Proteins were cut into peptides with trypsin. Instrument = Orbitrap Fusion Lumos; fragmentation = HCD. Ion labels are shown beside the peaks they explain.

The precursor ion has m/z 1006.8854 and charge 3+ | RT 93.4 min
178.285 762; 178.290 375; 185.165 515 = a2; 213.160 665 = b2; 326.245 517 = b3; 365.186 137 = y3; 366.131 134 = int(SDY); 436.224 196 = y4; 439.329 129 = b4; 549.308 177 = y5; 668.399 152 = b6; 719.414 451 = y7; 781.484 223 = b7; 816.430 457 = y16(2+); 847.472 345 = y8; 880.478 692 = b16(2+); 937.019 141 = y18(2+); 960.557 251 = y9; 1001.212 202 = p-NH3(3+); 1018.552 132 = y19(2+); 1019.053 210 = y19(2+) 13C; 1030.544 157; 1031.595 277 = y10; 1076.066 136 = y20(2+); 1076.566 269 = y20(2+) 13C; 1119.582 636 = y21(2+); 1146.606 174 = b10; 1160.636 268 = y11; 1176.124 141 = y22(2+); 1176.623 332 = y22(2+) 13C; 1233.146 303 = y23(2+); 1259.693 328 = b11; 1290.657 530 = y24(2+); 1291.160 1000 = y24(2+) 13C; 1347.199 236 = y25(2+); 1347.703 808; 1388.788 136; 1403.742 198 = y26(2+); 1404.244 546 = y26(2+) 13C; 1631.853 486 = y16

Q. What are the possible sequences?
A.
1. VLLLDNLSDYIKPGMSVEAIQGIIASMK (confidence 99%)

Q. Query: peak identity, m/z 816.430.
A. m/z 816.430 corresponds to y16(2+), i.e. the last 16 residues (PGMSVEAIQGIIASMK), charge 2+.